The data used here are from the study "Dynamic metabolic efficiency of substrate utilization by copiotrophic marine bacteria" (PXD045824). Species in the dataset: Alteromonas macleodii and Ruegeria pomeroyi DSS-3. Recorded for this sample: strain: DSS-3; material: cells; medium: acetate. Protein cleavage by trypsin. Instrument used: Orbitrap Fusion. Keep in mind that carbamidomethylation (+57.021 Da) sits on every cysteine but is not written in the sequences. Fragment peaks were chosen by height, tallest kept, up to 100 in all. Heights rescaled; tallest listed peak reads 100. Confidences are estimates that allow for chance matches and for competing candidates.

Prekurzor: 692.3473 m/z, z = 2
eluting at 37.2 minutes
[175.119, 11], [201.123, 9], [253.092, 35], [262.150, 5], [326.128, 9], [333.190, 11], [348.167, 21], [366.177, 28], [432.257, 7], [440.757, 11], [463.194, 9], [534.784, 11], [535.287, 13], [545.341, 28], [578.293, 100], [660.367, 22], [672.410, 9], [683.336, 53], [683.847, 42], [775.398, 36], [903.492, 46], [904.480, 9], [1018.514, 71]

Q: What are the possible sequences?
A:
1) EVHDKDDLVASR, probability 0.99

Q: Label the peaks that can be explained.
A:
ion	m/z
y1+ +R	175.119
y2+ +S	262.150
y3+ +A	333.190
y4+ +V	432.257
y5+ +L	545.341
y6+ +D	660.367
y7+ +D	775.398
y8+ +K	903.492
y9+ +D	1018.514
y10++ +H	578.293
b3+ +EVH	366.177
b3-H2O+	348.167
b4-H2O+	463.194
a2+	201.123
precursor-H2O++	683.336
internal HD	253.092

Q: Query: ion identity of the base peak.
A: Peak m/z 578.293 -> y10++: the last 10 residues (HDKDDLVASR), charge 2+.

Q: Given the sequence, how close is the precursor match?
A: We calculate m/z 692.3468, so the error is +0.8 ppm.